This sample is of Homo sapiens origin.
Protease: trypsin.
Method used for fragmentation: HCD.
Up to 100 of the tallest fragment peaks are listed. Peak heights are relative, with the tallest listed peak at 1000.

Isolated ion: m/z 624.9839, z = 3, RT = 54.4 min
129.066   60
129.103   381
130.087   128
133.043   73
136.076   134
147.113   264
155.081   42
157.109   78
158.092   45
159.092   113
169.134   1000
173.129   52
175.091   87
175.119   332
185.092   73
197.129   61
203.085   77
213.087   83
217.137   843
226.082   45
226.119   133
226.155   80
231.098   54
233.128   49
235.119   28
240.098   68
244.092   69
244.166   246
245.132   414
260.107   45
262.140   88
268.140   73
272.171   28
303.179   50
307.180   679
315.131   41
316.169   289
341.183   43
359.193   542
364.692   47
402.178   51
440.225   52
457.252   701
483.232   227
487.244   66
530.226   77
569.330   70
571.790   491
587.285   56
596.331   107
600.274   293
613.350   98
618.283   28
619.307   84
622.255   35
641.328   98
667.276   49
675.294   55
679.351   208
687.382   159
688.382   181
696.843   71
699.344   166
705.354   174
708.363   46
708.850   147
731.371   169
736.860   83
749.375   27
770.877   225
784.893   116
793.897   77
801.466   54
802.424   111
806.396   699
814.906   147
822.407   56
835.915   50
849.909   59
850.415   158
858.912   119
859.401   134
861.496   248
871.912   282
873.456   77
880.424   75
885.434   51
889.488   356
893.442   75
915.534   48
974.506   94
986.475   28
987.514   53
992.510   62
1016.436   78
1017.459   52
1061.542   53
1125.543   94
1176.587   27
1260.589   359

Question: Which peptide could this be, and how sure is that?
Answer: LMAMQRPGPYDRPGAGR
Chance of being right: 99%

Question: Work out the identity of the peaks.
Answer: int. GA at 129.066 | imm(Y) at 136.076 | int. PG at 155.081 | y1-H2O at 157.109 | y1-NH3 at 158.092 | int. MA-CO at 175.091 | y1 at 175.119 | int. MA at 203.085 | a2 at 217.137 | int. PGA at 226.119 | b2 at 245.132 | int. MQ at 260.107 | y3 at 303.179 | y6 2+ at 307.180 | b3 at 316.169 | y7 2+ at 364.692 | y5-NH3 at 440.225 | y5 at 457.252 | b9-NH3 2+ at 483.232 | int. AMQR at 487.244 | int. PGPYD at 530.226 | y11 2+ at 571.790 | y16 3+ at 587.285 | y6-NH3 at 596.331 | y6 at 613.350 | precursor-NH3 3+ at 619.307 | y12-NH3 2+ at 641.328 | y13-NH3 2+ at 705.354 | b12 2+ at 708.850 | b6 at 731.371 | y14-NH3 2+ at 770.877 | y15-NH3 2+ at 806.396 | y15 2+ at 814.906 | b16 2+ at 849.909 | y16-NH3 2+ at 871.912 | y16 2+ at 880.424 | b8 at 885.434 | y11-NH3 at 1125.543 | b11 at 1260.589